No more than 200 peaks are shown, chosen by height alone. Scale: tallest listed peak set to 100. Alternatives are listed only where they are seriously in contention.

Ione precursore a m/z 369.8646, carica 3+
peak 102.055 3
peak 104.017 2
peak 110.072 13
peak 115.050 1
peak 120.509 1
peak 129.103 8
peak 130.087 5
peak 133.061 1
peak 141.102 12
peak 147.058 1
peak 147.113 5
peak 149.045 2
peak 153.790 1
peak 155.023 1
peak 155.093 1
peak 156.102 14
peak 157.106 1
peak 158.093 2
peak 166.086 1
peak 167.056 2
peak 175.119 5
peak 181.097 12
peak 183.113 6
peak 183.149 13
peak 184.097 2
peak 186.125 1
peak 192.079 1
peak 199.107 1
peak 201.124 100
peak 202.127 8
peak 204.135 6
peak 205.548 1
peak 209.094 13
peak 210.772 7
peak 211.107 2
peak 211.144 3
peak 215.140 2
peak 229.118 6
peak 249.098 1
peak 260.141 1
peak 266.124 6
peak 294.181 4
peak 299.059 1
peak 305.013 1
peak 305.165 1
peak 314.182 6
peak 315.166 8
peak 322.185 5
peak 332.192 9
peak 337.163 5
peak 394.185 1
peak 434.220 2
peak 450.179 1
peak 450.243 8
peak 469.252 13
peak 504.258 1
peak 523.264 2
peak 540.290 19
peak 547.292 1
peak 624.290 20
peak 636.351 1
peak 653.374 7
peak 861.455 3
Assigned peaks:
m/z 147.113: y1 +K
m/z 204.135: y2 +G
m/z 332.192: y3 +Q
m/z 469.252: y4 +H
m/z 540.290: y5 +A
m/z 653.374: y6 +I
m/z 229.118: b2 +DI
m/z 129.103: y1-18
m/z 130.087: y1-17
m/z 186.125: y2-18
m/z 314.182: y3-18
m/z 315.166: y3-17
m/z 523.264: y5-17
m/z 636.351: y6-17
m/z 861.455: y8-18
m/z 201.124: a2
m/z 183.149: int(PI-28)
m/z 211.144: int(PI)
m/z 266.124: int(HQ)
m/z 322.185: int(IAH)
m/z 337.163: int(AHQ)
m/z 394.185: int(AHQG)
m/z 450.243: int(IAHQ)
m/z 102.055: Imm-E
m/z 110.072: Imm-H
m/z 202.127: a2 M+1
ID: DIEPIAHQGK, 99%
Molecular formula: C48H78N14O16 | Share of listed intensity explained: 67% | Source protein: Probable glycine dehydrogenase (decarboxylating) subunit 1 (gcvPA, P54376) | Position in protein: 225-234 | Measured neutral mass: 1106.572 Da

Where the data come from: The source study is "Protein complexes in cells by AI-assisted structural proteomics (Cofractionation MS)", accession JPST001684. Source organism: Bacillus subtilis subsp. subtilis str. 168. Conditions of this sample: strain: 168. The sample was digested using trypsin. The instrument was Q Exactive.